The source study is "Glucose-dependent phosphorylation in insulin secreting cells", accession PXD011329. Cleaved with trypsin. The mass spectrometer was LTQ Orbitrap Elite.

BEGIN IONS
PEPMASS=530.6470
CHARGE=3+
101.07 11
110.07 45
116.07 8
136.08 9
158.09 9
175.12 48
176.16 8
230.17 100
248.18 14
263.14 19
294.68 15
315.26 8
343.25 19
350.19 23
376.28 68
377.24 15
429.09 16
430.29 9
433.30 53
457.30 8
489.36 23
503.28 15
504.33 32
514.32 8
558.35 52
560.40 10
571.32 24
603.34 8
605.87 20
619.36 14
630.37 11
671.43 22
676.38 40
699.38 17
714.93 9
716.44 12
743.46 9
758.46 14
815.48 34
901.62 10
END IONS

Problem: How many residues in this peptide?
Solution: Residues: 12.

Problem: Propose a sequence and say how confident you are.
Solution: [+229.1629]-NTLLSGVGDAGK[+229.1629]
Reliability: 99%
Close rivals: none close

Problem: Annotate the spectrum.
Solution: 376.28 y1; 433.30 y2; 504.33 y3; 619.36 y4; 676.38 y5; 558.35 b3; 671.43 b4; 758.46 b5; 815.48 b6; 230.17 intact tag